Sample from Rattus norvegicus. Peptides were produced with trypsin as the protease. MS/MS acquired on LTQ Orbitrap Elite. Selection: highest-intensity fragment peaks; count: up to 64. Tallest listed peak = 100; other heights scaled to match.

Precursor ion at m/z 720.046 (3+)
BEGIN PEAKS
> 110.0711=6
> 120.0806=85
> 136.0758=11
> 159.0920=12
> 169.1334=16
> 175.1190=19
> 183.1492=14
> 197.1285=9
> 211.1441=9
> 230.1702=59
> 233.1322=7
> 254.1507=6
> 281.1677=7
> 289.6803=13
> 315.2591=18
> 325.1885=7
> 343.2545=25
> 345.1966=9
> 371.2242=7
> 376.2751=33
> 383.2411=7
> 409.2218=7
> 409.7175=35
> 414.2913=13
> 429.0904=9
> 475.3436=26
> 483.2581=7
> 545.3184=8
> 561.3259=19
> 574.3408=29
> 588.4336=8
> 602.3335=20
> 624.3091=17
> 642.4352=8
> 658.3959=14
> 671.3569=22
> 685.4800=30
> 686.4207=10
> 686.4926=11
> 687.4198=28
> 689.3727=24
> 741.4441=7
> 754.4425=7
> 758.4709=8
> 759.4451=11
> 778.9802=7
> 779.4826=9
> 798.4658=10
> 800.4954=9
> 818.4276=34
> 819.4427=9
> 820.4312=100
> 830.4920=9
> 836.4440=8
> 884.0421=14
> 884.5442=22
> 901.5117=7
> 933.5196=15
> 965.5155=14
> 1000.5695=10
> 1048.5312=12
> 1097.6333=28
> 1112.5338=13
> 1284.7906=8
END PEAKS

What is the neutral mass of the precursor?
2157.116 Da, from (m/z − 1.00728) × 3.

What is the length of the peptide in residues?
It has 17 residues.

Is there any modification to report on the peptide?
Yes: a TMT 6/10/11-plex tag on the N-terminus, oxidation on M3 and oxidation on M7.

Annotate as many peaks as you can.
imm F at 120.0806, y1 at 175.1190, cleaved tag at 230.1702, int. PVG at 254.1507, a1 at 315.2591, int. PVGA at 325.1885, b1 at 343.2545, y3 at 409.2218, b2 at 414.2913, b3 at 561.3259, y6 at 624.3091, b5 at 818.4276, y8 at 820.4312, y9 at 933.5196, b7-CH4SO at 1048.5312, b7 at 1112.5338

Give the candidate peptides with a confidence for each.
[+229.1629]-LAM[+15.9949]QEFM[+15.9949]ILPVGASSFR (confident, 99%)

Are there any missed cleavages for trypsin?
No missed cleavages.